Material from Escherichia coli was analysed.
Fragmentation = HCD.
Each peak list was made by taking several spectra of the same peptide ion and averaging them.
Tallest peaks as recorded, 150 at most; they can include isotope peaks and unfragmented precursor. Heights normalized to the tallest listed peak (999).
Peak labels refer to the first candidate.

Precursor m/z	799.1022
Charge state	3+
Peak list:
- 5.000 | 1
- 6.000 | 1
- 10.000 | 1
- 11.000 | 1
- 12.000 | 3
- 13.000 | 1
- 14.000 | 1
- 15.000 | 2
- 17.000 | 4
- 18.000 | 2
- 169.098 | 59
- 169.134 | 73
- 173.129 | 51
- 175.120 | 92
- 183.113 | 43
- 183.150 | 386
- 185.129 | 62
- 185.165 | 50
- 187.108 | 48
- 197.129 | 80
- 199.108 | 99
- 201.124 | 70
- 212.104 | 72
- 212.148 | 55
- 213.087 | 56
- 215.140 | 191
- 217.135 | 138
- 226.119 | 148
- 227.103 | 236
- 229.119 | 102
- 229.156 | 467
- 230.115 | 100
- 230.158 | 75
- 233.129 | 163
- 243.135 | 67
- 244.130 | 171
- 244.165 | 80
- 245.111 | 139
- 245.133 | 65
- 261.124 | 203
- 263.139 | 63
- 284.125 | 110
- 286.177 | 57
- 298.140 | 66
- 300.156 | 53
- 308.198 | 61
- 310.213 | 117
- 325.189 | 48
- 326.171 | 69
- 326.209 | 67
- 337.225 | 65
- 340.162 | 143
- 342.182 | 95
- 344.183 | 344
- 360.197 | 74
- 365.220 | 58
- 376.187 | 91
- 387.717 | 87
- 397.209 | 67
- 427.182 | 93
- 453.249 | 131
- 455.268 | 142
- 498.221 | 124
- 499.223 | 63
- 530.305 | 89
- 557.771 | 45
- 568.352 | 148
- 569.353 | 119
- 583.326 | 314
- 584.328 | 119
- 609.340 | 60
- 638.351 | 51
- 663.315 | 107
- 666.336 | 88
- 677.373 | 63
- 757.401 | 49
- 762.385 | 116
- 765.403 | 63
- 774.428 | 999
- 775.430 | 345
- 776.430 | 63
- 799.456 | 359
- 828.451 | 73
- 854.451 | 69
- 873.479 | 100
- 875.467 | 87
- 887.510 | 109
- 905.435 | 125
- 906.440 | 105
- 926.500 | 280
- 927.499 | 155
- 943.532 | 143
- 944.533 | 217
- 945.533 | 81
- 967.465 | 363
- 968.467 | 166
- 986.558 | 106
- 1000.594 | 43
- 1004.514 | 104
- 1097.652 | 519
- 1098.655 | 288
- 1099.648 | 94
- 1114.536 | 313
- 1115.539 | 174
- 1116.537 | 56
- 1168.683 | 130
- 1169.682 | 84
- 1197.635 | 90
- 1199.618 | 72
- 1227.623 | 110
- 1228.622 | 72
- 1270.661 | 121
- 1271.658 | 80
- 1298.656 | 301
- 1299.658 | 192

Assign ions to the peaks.
175.120 y1 +R | 360.197 y4 +GAG | 530.305 y6 +GL | 677.373 y7 +F | 774.428 y8 +P | 387.717 y8^2 | 887.510 y9 +I | 1000.594 y10 +L | 1097.652 y11 +P | 1168.683 y12 +A | 666.336 b5 | 765.403 b6 +V | 967.465 b8 +SD | 1114.536 b9 +F | 557.771 b9^2 | 1227.623 b10 +I | 1298.656 b11 +A | 757.401 y8-17 | 638.351 a5 | 1199.618 a10 | 1270.661 a11 | 376.187 internal DFI | 568.352 internal PLIPF | 775.430 y8+i | 776.430 y8+2i | 968.467 b8+i | 1098.655 y11+i | 1099.648 y11+2i | 1115.539 b9+i | 1116.537 b9+2i | 1169.682 y12+i | 1228.622 b10+i | 1271.658 a11+i | 1299.658 b11+i

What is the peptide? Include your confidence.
{"RSFFQVSDFIAPLIPFGLGAGR": "99%"}

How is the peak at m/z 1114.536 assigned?
The ion b9 gives the peak at m/z 1114.536; it corresponds to the first 9 residues (RSFFQVSDF), charge 1+.

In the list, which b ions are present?
b5, b6, b8, b9, b10 and b11.

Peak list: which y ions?
y1, y4, y6, y7, y8, y9, y10, y11 and y12.